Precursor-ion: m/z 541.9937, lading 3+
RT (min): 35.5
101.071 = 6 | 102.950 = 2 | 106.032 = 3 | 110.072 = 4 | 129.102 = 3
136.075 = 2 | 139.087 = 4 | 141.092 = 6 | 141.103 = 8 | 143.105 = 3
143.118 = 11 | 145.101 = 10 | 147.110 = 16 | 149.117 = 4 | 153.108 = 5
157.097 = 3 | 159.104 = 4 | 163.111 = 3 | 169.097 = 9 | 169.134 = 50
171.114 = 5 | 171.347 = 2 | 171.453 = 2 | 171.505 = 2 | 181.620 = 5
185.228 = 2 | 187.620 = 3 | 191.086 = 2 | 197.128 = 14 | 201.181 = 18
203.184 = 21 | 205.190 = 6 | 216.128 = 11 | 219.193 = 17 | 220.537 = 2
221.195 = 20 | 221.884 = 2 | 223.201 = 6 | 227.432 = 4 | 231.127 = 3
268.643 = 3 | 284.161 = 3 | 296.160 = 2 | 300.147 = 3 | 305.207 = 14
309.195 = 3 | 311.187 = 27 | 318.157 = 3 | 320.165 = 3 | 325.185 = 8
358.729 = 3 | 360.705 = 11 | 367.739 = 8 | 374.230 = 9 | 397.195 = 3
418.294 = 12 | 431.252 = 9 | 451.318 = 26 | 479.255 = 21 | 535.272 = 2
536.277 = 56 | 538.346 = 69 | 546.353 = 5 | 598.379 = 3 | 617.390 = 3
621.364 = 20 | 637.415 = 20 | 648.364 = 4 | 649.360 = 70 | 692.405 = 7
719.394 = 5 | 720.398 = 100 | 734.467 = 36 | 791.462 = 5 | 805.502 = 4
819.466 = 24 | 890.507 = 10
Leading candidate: [iTRAQ8plex]-C[Propionamide]GIAVAPVSK[iTRAQ8plex]
Chance of being right: 90%
Close rivals: none
Monoisotopic mass: 1622.9639 Da
Mass error: -2.9 ppm
Matched intensity: 61%
Bonds covered: 9 of 9
Precursor neutral mass: 1622.959 Da
Order taken from the database: none
Identified fragments:
m/z 141.103: int. AP-CO
m/z 169.097: int. AP
m/z 169.134: int. PV-CO
m/z 197.128: int. PV
m/z 284.161: int. PVS
m/z 358.729: y4-H2O 2+
m/z 367.739: y4 2+
m/z 451.318: y1
m/z 479.255: b1
m/z 536.277: b2
m/z 538.346: y2
m/z 621.364: a3
m/z 637.415: y3
m/z 649.360: b3
m/z 692.405: a4
m/z 720.398: b4
m/z 734.467: y4
m/z 805.502: y5
m/z 819.466: b5
m/z 890.507: b6

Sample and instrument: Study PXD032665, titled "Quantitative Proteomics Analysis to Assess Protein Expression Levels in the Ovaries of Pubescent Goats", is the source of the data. Source organism: Capra hircus. Sample conditions: strain: Anhui white goat; material: ovary; itraq mix: prepubertal and pubertal ovaries. The digesting enzyme was trypsin. MS used: Q Exactive HF.